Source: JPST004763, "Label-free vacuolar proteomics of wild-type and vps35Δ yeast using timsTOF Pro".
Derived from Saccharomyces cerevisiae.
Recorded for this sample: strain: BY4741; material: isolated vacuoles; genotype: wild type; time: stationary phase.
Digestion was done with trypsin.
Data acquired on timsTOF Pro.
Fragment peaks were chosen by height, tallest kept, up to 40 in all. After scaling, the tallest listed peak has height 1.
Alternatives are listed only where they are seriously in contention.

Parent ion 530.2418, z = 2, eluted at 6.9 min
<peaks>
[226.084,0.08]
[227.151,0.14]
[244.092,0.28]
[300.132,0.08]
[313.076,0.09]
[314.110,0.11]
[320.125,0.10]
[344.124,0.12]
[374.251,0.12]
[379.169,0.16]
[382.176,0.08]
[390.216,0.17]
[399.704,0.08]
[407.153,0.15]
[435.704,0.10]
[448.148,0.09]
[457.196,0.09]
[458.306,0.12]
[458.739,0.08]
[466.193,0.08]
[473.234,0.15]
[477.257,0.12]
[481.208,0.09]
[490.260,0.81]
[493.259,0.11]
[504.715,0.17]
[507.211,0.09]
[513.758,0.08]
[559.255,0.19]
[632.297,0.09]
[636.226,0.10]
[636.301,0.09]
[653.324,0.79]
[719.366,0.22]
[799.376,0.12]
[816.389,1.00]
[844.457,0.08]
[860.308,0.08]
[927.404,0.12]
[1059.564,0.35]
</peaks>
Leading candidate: DQYYTNQK, probable
Chemical formula: C46H66N12O17 | Mass error: +2.0 ppm | Backbone bonds with an ion: 3 of 7 | Protein match: Casein kinase II subunit alpha (CKA1, P15790) | Position in protein: 104-111 | Protein's organism: Saccharomyces cerevisiae | Order not shown by the fragments: D1-Q2, T5-K8
Marked peaks:
m/z 226.084: b2-H2O
m/z 244.092: b2
m/z 407.153: b3
m/z 473.234: y4-NH3
m/z 490.260: y4
m/z 636.301: y5-NH3
m/z 653.324: y5
m/z 816.389: y6